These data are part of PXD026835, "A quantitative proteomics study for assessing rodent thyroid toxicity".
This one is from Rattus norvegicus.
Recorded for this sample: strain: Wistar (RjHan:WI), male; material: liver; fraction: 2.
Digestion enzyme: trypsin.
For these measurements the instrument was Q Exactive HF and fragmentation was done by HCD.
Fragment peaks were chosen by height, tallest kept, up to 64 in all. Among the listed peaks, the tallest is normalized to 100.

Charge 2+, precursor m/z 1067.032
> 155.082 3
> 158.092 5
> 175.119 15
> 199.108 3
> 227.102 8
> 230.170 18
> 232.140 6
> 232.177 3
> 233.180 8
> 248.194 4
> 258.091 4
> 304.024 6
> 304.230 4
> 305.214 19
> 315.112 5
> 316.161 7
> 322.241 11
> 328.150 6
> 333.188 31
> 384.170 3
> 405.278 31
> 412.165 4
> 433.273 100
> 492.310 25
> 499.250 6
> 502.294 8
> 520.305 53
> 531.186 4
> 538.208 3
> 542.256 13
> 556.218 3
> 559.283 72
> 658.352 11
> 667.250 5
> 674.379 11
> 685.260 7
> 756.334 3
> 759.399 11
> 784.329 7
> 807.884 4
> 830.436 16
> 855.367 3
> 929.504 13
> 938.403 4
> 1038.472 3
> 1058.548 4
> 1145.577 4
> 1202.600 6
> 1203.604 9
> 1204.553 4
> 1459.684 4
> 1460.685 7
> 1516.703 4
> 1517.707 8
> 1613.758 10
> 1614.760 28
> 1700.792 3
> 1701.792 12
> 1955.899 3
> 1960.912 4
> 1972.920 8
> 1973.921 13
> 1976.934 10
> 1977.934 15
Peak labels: 175.12 = y(1) +R, 232.14 = y(2) +G, 333.19 = y(3) +T, 559.28 = y(5) +PE, 658.35 = y(6) +V, 759.40 = y(7) +T, 830.44 = y(8) +A, 929.50 = y(9) +V, 1058.55 = y(10) +E, 1145.58 = y(11) +S, 1202.60 = y(12) +G, 1459.68 = y(14) +PC(+57.02), 1516.70 = y(15) +G, 1613.76 = y(16) +P, 1700.79 = y(17) +S, 433.27 = b(1) +(+304.21)-Q, 520.31 = b(2) +S, 674.38 = b(4) +PG, 1204.55 = b(9), 158.09 = y(1)-NH3, 316.16 = y(3)-NH3, 542.26 = y(5)-NH3, 502.29 = b(2)-H2O, 405.28 = a(1), 492.31 = a(2), 155.08 = internal PG, 199.11 = internal PE-CO, 227.10 = internal PE, 258.09 = internal PC(+57.02), 315.11 = internal GPC(+57.02), 328.15 = internal PET, 412.17 = internal PGPC(+57.02), 531.19 = internal PC(+57.02)GSE, 556.22 = internal PGPC(+57.02)GS, 305.21 = intact tag, 1203.60 = y(12) 13C
Shortlist:
1. (+304.21)-QSPGPC(+57.02)GSEVATVPETGR | confident
Modifications: a TMTpro tag on the N-terminus and carbamidomethylation on C6
Elemental formula: C82[13C]7H146N24[15N]2O32S
Monoisotopic mass: 2132.0493 Da
Share of listed intensity explained: 72%
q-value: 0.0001
Neutral mass: 2132.049 Da